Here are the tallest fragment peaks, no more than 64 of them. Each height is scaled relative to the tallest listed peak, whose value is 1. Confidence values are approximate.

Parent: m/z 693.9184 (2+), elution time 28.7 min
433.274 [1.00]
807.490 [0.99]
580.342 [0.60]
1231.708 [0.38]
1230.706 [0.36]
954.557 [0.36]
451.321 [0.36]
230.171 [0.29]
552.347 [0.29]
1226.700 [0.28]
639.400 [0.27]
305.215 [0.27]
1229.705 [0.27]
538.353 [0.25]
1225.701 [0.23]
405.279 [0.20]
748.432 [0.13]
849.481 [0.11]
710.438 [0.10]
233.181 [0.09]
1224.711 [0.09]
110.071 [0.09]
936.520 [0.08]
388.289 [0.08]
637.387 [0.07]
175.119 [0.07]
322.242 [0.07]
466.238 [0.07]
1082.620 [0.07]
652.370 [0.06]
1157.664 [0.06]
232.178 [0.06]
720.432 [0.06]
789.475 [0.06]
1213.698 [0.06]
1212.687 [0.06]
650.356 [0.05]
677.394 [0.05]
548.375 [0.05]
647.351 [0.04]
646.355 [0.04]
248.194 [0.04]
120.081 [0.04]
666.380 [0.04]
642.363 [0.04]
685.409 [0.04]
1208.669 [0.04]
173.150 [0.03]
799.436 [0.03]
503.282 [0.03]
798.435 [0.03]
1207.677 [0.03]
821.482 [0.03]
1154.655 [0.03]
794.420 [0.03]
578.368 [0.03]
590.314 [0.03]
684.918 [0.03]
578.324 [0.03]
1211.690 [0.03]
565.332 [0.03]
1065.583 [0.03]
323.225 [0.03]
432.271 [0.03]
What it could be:
#1 [TMTpro]-QFPATSK[TMTpro] (high, 99%)
Modifications: a TMTpro tag on the N-terminus and a TMTpro tag on K7 | Formula: C51[13C]14H105N11[15N]4O17 | Precursor mass error: +4.2 ppm | Explained intensity: 59% | Protein: Serine/threonine-protein kinase 33 (STK33, Q9BYT3)
Interpreted peaks: 120.081 [immonium F], 305.215 [cleaved tag], 405.279 [a(1)], 433.274 [b(1)], 451.321 [y(1)], 538.353 [y(2)], 552.347 [a(2)], 580.342 [b(2)], 639.400 [y(3)], 677.394 [b(3)], 685.409 [parent-NH3++], 710.438 [y(4)], 720.432 [a(4)], 748.432 [b(4)], 789.475 [y(5)-H2O], 807.490 [y(5)], 821.482 [a(5)], 849.481 [b(5)], 936.520 [b(6)], 954.557 [y(6)]

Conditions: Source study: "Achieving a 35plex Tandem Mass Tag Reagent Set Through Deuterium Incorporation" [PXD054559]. Taxonomy: Homo sapiens. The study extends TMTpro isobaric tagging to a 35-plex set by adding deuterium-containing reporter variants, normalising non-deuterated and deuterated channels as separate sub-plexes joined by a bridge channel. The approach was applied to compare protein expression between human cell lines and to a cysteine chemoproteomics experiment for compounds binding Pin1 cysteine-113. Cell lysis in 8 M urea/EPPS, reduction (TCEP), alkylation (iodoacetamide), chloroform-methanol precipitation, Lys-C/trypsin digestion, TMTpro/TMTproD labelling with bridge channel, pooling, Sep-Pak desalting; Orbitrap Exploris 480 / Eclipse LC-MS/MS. Digest: trypsin. MS/MS fragmentation: HCD.